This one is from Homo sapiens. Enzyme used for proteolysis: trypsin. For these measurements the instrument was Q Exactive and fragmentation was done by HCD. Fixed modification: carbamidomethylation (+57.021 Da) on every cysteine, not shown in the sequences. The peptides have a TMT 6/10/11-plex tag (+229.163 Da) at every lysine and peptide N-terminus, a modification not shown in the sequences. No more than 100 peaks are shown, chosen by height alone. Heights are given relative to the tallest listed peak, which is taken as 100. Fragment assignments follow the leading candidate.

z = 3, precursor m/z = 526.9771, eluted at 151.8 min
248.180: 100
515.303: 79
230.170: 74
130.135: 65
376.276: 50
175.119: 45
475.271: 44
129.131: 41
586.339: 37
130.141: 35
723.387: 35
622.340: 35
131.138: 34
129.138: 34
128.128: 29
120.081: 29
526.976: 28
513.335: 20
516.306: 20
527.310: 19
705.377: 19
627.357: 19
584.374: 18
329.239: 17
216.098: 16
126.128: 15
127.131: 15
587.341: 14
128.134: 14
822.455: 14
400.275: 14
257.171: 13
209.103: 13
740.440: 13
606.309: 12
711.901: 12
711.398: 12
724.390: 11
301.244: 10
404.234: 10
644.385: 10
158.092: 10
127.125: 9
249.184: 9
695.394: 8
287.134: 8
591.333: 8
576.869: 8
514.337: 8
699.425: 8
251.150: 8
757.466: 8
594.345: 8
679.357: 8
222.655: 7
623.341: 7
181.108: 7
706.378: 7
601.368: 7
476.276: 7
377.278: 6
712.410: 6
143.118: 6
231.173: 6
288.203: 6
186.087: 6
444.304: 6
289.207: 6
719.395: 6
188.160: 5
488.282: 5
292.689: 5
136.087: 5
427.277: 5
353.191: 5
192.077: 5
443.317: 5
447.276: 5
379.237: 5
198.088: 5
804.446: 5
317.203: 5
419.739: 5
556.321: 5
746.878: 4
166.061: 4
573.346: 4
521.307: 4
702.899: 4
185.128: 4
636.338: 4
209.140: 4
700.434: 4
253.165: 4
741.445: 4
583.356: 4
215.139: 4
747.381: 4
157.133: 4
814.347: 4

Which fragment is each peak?
ion	m/z
y1 +R	175.119
y3 +LR	444.304
y3(2+)	222.655
y4 +E	573.346
y5 +A	644.385
y6 +L	757.466
y6(2+)	379.237
b1 +S	317.203
b2 +S	404.234
b3 +A	475.271
b4 +F	622.340
b5 +T	723.387
b6 +V	822.455
b11(2+)	702.899
y1-NH3	158.092
y3-NH3	427.277
y4-NH3	556.321
y5-NH3	627.357
y6-NH3	740.440
b5-H2O	705.377
b6-H2O	804.446
a3	447.276
a4	594.345
a5	695.394
precursor(3+)	526.976
immonium F	120.081
intact tag	230.170
reporter ion	126.128
reporter ion	127.125
reporter ion	127.131
reporter ion	128.128
reporter ion	128.134
reporter ion	129.131
reporter ion	129.138
reporter ion	130.135
reporter ion	130.141
reporter ion	131.138
intact tag M+1	231.173
b3 M+1	476.276
precursor(3+) M+1	527.310
b4 M+1	623.341
b5-H2O M+1	706.378
b5 M+1	724.390
y6-NH3 M+1	741.445

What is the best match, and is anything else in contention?
SSAFTVLAELRR (confidence 0.99)

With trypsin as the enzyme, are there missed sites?
1, namely after R11.

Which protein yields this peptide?
Mucin-5AC (MUC5AC, P98088), residues 466 to 477.

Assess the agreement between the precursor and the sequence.
Error in ppm: +0.2 (calculated m/z 526.9770).